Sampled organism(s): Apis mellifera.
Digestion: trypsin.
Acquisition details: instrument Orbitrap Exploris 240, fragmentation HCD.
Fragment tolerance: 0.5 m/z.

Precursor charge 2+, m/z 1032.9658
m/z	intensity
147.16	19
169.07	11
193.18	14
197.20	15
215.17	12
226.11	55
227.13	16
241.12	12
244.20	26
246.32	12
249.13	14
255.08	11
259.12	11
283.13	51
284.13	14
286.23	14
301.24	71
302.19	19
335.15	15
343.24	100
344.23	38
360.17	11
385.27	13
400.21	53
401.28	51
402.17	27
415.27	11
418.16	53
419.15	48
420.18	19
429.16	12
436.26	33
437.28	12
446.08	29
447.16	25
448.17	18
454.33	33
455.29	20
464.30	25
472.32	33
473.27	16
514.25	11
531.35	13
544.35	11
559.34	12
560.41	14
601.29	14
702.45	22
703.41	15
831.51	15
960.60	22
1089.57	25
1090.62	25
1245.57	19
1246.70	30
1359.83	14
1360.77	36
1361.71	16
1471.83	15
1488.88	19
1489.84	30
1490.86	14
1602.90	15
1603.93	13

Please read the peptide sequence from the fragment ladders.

A neutral mass of 2063.917 Da follows from the precursor at m/z 1032.9658 with charge 2+.

y series, reading in from the C-terminus, initial value water plus a proton (19.018):
y1 147.16: +128.14 = K/Q
y2 246.32: +99.16 = V
y3 343.24: +96.92 = P
y4 472.32: +129.08 = E
y5 601.29: +128.97 = E
y6 702.45: +101.16 = T
y7 831.51: +129.06 = E
y8 960.60: +129.09 = E
y9 1089.57: +128.97 = E
y? 1245.57: +156.00 = a gap that may be R, or G + V (this step gives no order)
y? 1359.83: +114.26 = N
y? 1488.88: +129.05 = E
Subtracting the last y ion from MH+: 576.04 = a gap, left open

Starting from a proton (1.007), the b series reads from the N-terminus:
b2 244.20: +243.19 = a gap that may be D + K/Q, or E + N, or G + W, or R + S (this step gives no order)
b3 301.24: +57.04 = G
b4 464.30: +163.06 = Y

Joining the ladders at b 464.30 and y 1488.88: 112.75 = L/I

Putting the steps together: <gap 243.19>GYLEN<gap 156.00>EEETEEPV(K/Q). This is not a full sequence. Leu and Ile weigh the same, so both are written L.

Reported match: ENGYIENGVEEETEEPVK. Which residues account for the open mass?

EN accounts for the 243.19 gap (calc. 243.086).
GV accounts for the 156.00 gap (calc. 156.090).
Calculated mass 2063.917 Da; observed 2063.917 Da.

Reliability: near certain, 99%
Peak identities:
ion	m/z
y1+	147.16
y2+	246.32
y3+	343.24
y4+	472.32
y5+	601.29
y6+	702.45
y7+	831.51
y8+	960.60
y9+	1089.57
y11+	1245.57
y12+	1359.83
y13+	1488.88
b2+	244.20
b3+	301.24
b4+	464.30
y4-H2O+	454.33
b2-H2O+	226.11
b3-H2O+	283.13
b5-H2O+	559.34
b5-NH3+	560.41
a4+	436.26